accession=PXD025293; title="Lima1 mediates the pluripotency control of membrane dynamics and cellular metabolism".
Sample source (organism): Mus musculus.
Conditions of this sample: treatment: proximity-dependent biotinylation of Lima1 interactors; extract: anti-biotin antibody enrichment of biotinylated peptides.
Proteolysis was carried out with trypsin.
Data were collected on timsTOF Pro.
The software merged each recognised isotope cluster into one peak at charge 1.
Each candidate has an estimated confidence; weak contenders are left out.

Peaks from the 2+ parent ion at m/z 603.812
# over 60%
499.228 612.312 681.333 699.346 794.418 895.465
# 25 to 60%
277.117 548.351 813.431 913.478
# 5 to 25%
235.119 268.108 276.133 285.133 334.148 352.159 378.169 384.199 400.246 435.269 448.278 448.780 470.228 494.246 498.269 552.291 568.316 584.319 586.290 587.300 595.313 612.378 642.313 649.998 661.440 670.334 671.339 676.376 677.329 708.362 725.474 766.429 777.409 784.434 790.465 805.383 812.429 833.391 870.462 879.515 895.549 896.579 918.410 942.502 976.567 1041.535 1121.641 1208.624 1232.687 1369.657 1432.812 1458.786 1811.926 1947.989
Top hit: FHVDISLTQF
ID confidence: 99%
Also possible: none found
Molecular formula: C57H83N13O16
Monoisotopic mass: 1205.6081 Da
Share of listed intensity explained: 58%
Protein match: Lysine--tRNA ligase (Kars1, Q99MN1)
Precursor neutral mass: 1205.609 Da
Residues the ladder does not order: F1-H2
Fragment ions:
- y(2)-H2O, 276.133
- y(2)-NH3, 277.117
- b(2), 285.133
- internal HVD, 352.159
- y(3)-NH3, 378.169
- b(3), 384.199
- b(4), 499.228
- a(5), 584.319
- y(5), 595.313
- b(5), 612.312
- b(6)-H2O, 681.333
- b(6), 699.346
- a(7), 784.434
- b(7)-H2O, 794.418
- b(7), 812.429
- b(8)-H2O, 895.465
- b(8), 913.478
- b(9), 1041.535